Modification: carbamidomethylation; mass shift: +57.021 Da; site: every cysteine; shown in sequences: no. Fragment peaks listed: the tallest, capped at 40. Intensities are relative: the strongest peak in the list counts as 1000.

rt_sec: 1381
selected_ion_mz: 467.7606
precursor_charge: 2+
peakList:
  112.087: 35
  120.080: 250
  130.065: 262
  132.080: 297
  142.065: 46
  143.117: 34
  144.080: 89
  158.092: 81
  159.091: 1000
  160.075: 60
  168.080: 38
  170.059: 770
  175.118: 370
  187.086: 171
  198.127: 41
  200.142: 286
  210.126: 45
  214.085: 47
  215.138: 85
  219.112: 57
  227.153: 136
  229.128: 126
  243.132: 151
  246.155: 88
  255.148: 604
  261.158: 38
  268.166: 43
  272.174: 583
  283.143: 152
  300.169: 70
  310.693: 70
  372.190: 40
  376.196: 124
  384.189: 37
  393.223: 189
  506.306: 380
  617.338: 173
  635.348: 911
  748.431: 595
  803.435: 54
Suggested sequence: WLELFAR
How sure: firm, 99%
Modified residues: none
Formula: C46H67N11O10
Theoretical neutral mass: 933.5072 Da
Share of listed intensity explained: 61%
Bonds covered: 6 of 6
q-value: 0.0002
Precursor neutral mass: 933.507 Da
Fragment ions: 159.091 immonium W | 635.348 y5 | 748.431 y6 | 272.174 a2 | 506.306 y4 | 175.118 y1 | 120.080 immonium F | 393.223 y3 | 617.338 y5-H2O | 243.132 internal-LE | 229.128 y2-NH3 | 376.196 y3-NH3 | 246.155 y2 | 215.138 internal-LE-CO | 158.092 y1-NH3 | 300.169 b2 | 219.112 internal-FA | 261.158 internal-LF | 112.087 immonium R-NH3

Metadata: Proteolysis was carried out with trypsin. These are HCD spectra acquired on Q Exactive HF.